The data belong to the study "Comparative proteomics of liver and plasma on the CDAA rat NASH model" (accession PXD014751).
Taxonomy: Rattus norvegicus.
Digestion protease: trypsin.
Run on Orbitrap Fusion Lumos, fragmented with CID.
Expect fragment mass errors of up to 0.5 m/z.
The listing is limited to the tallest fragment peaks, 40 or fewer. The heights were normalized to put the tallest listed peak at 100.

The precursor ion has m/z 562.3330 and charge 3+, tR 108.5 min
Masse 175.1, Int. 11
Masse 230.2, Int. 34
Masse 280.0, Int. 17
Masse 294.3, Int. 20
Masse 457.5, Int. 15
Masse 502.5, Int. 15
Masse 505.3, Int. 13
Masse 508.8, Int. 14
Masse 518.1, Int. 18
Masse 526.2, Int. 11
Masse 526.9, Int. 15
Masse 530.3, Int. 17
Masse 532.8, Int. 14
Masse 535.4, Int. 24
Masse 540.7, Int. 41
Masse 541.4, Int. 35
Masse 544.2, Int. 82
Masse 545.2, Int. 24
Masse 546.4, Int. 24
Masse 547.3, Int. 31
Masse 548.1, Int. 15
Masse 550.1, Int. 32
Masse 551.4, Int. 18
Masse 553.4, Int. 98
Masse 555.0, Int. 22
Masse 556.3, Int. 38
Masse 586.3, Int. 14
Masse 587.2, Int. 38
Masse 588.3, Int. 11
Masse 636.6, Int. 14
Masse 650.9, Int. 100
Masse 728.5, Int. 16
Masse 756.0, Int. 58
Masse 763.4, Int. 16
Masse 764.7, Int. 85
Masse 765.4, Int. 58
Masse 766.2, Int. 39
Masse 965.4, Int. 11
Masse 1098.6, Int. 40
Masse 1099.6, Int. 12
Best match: (+229.16)-K(+229.16)PSTGGWQPLR (good, 90%)
Theoretical neutral mass: 1683.9826 Da | Neutral mass: 1683.977 Da | Peptide ends: one end was not made by the enzyme | Order not shown by the fragments: P2-S3, T4-Q8, P9-L10
Annotated peaks:
y1	175.1
y8++	457.5
y10	1098.6
y10++	550.1
b1++	294.3
b8++	650.9
b10++	756.0
b1 or b7++	587.2
prec-H2O+++	556.3
y10 M+1	1099.6